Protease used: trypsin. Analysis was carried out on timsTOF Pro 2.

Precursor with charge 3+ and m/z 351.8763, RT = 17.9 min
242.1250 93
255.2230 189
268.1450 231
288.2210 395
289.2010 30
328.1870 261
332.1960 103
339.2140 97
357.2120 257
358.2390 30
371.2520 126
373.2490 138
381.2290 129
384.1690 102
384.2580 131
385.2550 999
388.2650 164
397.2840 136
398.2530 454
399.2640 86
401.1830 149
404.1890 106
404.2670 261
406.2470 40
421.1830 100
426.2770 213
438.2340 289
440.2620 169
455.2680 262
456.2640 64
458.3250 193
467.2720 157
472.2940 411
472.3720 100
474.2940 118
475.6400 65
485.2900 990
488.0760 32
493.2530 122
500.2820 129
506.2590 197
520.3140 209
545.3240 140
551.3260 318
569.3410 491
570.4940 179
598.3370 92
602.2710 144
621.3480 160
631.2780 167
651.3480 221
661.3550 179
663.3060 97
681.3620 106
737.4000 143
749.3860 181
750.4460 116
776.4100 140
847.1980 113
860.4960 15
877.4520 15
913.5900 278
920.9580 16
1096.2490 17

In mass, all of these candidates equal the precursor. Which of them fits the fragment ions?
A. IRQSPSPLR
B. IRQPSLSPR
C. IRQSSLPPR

Option: A; peptide: IRQSPSPLR.

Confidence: 98%
Ion assignments:
385.26 → y3
485.29 → b4
569.34 → y5
398.25 → b3
472.29 → y4
551.33 → y5-H2O
455.27 → y4-NH3
651.35 → b6-H2O
749.39 → b7-NH3
440.26 → b8++
467.27 → b4-H2O
381.23 → b3-NH3